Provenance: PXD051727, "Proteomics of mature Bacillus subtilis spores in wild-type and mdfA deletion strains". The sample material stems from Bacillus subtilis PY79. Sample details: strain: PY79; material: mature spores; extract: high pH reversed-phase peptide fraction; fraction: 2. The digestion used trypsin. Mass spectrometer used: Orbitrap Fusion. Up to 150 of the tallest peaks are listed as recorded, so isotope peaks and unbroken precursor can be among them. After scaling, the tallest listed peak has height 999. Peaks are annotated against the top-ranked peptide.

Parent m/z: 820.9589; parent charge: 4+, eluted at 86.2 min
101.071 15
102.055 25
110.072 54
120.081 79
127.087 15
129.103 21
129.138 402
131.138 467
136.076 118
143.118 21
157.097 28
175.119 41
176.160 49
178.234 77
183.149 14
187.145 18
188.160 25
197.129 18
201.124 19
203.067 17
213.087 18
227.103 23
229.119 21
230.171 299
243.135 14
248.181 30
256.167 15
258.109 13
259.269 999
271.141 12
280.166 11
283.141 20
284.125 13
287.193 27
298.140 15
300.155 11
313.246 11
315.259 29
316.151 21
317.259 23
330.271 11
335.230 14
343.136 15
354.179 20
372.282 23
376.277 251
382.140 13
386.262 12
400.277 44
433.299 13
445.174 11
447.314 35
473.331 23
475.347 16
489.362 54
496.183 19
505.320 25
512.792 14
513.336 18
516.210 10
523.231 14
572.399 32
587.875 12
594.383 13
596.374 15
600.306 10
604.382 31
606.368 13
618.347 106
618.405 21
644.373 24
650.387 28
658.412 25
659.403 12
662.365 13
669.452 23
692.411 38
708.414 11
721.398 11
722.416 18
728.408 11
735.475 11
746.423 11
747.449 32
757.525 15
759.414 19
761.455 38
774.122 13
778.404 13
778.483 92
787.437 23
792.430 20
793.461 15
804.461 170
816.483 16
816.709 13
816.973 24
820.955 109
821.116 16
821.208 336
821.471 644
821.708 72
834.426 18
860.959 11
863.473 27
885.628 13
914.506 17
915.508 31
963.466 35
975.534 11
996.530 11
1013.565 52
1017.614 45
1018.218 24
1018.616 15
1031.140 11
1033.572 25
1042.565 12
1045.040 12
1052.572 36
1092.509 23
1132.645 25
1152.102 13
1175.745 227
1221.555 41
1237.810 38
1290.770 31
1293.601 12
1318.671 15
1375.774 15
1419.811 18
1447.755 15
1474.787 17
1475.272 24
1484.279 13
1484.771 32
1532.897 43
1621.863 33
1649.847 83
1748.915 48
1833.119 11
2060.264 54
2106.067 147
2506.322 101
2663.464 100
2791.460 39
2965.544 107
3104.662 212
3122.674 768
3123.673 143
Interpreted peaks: 102.055 is E immonium; 129.138 is reporter; 131.138 is reporter; 230.171 is cleaved tag; 287.193 is b1; 372.282 is a2; 376.277 is y1; 400.277 is b2; 489.362 is y2; 618.347 is b3; 618.405 is y3; 747.449 is y4; 816.483 is y10 2+; 820.955 is precursor 4+; 821.208 is precursor 4+ M+1; 834.426 is b5; 963.466 is b6; 1092.509 is b7; 1175.745 is y6; 1221.555 is b8; 1290.770 is y7; 1419.811 is y8; 1532.897 is y9; 1621.863 is a10; 1649.847 is b10; 1748.915 is b11; 2060.264 is y12; 2106.067 is b14; 2663.464 is y17
Likeliest peptide: [TMT6plex]-GLW[Dioxidation]SEEEEAK[TMT6plex]VIEDAK[TMT6plex]EEIK[TMT6plex], 90%
Chemical formula: C134[13C]16H242N28[15N]4O48
Calculated mass: 3279.7897 Da
Mass error: +5.1 ppm
Matched intensity: 35%
Bonds covered: 16 of 19
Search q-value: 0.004
Protein: Pyruvate dehydrogenase E1 component subunit alpha (pdhA, P21881)
Residues: 310-329
Species: Bacillus subtilis
Stretches of unproven order: S4-E5, A9-K10, A15-K16